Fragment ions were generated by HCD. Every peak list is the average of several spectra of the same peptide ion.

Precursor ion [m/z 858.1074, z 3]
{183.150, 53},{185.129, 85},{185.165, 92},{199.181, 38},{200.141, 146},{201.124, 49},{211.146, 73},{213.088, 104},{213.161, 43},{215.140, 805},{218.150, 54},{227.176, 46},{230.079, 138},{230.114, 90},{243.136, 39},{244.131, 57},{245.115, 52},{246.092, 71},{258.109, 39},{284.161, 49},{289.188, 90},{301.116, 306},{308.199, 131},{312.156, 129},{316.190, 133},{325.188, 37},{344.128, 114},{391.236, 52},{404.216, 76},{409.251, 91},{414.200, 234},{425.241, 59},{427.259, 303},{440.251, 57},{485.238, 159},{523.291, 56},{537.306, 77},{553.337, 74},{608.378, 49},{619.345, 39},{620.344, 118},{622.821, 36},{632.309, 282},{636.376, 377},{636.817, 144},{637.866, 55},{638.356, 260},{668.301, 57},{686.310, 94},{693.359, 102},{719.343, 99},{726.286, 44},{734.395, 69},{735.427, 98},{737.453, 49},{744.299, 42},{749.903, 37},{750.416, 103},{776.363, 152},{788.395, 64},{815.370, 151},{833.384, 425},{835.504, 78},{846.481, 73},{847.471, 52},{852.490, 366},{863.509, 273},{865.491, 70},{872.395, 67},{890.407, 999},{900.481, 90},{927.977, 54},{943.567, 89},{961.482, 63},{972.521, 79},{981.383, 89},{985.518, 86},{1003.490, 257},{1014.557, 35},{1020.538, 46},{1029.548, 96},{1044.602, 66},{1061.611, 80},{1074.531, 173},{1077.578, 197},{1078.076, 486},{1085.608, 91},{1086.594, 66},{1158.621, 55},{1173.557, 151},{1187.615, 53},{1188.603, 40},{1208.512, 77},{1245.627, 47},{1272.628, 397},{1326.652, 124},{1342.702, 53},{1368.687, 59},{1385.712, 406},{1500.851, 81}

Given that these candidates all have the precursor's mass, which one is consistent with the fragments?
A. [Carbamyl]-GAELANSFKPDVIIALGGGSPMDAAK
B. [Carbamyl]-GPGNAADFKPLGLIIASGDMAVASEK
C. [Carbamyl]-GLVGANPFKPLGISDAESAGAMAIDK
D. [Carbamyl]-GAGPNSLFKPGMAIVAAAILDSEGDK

Choice A ([Carbamyl]-GAELANSFKPDVIIALGGGSPMDAAK). Matched b and y ions: 22 for A, 2 for B, 0 for C and 1 for D.

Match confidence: secure
Interpreted peaks:
m/z 890.407: y10
m/z 833.384: b8
m/z 1385.712: b13
m/z 1272.628: b12
m/z 301.116: b3
m/z 632.309: y6
m/z 1003.490: y11
m/z 414.200: b4
m/z 1074.531: y12
m/z 485.238: b5
m/z 776.363: y8
m/z 1173.557: b11
m/z 815.370: b8-H2O
m/z 200.141: y2-H2O
m/z 636.817: b12++
m/z 312.156: internal-PDV
m/z 344.128: internal-PMD
m/z 693.359: b13++
m/z 719.343: y7
m/z 686.310: b7
m/z 289.188: y3
m/z 404.216: y4
m/z 872.395: y10-H2O
m/z 961.482: b9
m/z 425.241: internal-PDVI
m/z 1368.687: b13-NH3
m/z 668.301: b7-H2O
m/z 440.251: internal-KPDV
m/z 218.150: y2
m/z 1187.615: y13
m/z 201.124: y2-NH3
m/z 1188.603: y13 isotope
m/z 258.109: internal-DAA
m/z 749.903: b14++